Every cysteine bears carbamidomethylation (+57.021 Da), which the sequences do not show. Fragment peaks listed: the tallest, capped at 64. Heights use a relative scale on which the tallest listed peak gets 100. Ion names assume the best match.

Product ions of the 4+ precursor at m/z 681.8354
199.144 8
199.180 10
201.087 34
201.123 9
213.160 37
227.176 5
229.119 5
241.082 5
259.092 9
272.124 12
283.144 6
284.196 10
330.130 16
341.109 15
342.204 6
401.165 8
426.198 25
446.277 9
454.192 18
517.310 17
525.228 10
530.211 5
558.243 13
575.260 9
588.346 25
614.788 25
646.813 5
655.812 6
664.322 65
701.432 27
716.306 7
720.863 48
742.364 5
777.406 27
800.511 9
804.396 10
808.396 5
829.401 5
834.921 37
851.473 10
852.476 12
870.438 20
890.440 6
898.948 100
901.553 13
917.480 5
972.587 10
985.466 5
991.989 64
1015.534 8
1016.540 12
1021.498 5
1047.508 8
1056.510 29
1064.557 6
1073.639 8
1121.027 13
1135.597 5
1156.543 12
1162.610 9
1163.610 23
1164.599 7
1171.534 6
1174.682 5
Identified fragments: -
What it could be: unknown

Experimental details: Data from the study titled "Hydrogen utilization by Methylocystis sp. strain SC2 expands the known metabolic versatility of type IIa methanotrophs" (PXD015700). organism=Methylocystis hydrogenophila. Recorded for this sample: strain: SC2; material: cells. Proteins were digested with trypsin. Data acquired on Q Exactive.